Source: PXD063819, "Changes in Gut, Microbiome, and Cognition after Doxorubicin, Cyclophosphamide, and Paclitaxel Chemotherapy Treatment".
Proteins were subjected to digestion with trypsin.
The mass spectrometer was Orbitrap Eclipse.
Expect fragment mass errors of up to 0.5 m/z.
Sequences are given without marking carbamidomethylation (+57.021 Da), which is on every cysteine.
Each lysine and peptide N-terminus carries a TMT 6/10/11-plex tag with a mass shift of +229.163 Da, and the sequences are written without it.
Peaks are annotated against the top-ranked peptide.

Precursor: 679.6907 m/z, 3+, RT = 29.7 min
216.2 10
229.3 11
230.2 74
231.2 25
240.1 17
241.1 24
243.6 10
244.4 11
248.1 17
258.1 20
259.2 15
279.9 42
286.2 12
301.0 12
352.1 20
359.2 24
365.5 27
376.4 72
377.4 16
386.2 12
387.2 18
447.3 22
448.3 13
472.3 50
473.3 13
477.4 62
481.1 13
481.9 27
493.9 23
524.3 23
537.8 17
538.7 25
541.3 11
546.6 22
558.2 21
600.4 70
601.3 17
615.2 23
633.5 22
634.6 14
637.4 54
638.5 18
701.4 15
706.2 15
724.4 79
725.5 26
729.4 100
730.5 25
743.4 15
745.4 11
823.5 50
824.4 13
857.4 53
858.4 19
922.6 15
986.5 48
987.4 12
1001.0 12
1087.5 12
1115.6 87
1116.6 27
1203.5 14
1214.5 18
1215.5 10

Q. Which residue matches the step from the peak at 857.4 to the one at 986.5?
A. The residue mass of glutamate (E) is 129.0, which matches the gap of 129.1.

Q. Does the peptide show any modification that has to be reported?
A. Nope.

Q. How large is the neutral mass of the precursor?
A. Neutral mass: 2036.050 Da; formula: (m/z − 1.00728) × 3.

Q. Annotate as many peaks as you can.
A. b1 at 359.2, y1 at 376.4, y1 iso1 at 377.4, b2 at 472.3, b2 iso1 at 473.3, y2 at 477.4, b6++ at 493.9, b3 at 600.4, b3 iso1 at 601.3, y3 at 637.4, y3 iso1 at 638.5, y4 at 724.4, y4 iso1 at 725.5, b4 at 729.4, b4 iso1 at 730.5, y5 at 823.5, y5 iso1 at 824.4, b5 at 857.4, b5 iso1 at 858.4, y6 at 922.6, b6 at 986.5, b6 iso1 at 987.4, b7 at 1115.6, b7 iso1 at 1116.6

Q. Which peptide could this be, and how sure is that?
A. ELQEQEEVVSCTK
Assignment confidence: confident
Could also be: none close

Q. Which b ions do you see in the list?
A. b1, b2, b3, b4, b5, b6 and b7.

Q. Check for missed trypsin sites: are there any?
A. No site was missed.

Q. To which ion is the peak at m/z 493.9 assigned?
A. The ion observed at m/z 493.9 is b6++. It represents the first 6 residues (ELQEQE), charge 2+.